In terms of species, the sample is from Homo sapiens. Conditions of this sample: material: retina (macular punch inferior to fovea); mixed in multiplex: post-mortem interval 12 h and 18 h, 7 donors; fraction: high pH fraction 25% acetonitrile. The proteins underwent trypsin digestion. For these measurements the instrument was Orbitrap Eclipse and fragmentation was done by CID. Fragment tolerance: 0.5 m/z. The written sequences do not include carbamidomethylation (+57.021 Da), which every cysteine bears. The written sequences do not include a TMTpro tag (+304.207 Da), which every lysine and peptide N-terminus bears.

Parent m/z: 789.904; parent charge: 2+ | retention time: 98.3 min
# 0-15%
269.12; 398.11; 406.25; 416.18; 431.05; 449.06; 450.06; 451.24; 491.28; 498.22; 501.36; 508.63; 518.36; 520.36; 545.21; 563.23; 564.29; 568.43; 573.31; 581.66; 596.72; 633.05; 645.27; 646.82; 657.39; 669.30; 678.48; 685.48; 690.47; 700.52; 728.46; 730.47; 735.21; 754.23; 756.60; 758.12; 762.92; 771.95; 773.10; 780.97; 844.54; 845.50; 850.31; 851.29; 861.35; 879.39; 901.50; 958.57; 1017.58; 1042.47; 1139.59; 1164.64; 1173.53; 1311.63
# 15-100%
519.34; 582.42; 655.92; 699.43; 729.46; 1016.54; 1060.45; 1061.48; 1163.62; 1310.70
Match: TIPIDGDFFSY (prob. 99%)
Modified residues: only the fixed ones | Elemental formula: C69[13C]7H108N12[15N]2O22 | Explained intensity: 48% | Organism: Homo sapiens | Cleavage: one end was not made by the enzyme | Order not shown by the fragments: P3-I4, S10-Y11
Annotation:
* 269.12 = y2
* 398.11 = y3-H2O
* 406.25 = b1
* 416.18 = y3
* 501.36 = b2-H2O
* 519.34 = b2
* 520.36 = b2 isotope
* 563.23 = y4
* 729.46 = b4
* 730.47 = b4 isotope
* 735.21 = y6
* 780.97 = precursor-H2O^2
* 844.54 = b5
* 845.50 = b5 isotope
* 850.31 = y7
* 851.29 = y7 isotope
* 901.50 = b6
* 1016.54 = b7
* 1017.58 = b7 isotope
* 1042.47 = y9-H2O
* 1060.45 = y9
* 1061.48 = y9 isotope
* 1163.62 = b8
* 1164.64 = b8 isotope
* 1173.53 = y10
* 1310.70 = b9
* 1311.63 = b9 isotope